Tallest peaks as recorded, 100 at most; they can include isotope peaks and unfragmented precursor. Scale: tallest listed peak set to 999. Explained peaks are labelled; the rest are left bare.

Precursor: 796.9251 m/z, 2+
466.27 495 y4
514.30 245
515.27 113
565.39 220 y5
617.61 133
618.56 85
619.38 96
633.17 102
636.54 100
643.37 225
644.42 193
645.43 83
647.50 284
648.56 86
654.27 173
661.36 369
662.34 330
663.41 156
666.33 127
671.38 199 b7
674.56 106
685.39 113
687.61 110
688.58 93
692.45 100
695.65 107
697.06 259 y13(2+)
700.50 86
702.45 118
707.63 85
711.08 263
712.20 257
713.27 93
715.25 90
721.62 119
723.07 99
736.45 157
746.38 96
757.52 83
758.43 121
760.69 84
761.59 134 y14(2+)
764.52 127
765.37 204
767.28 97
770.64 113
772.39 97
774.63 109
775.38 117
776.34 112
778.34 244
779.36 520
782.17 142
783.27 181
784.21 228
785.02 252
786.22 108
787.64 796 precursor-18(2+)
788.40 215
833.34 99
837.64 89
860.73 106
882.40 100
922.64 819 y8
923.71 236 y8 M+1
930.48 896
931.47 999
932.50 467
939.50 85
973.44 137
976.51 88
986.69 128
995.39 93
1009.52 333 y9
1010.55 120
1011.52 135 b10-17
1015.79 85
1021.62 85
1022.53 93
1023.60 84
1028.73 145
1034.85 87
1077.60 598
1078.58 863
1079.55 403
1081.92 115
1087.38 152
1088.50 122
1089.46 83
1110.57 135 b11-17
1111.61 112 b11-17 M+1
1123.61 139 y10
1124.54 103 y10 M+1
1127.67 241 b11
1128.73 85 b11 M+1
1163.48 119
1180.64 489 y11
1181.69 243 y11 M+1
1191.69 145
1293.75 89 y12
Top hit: AEVLGNSPLFVGSFR (0.99)
Modifications: none; Elemental formula: C73H113N19O21; Intensity explained: 26%; From protein: Probable alanine--tRNA ligase, chloroplastic (KP509_20G012400, A0A8T2SG54); Position in protein: 882-896; Organism: Ceratopteris richardii; Measured neutral mass: 1591.836 Da

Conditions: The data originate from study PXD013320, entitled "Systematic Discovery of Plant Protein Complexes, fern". The sample comes from Ceratopteris richardii. Cleaved with trypsin. Data were collected on Orbitrap Fusion. Fragments were measured at unit resolution, so match them within 0.5 m/z.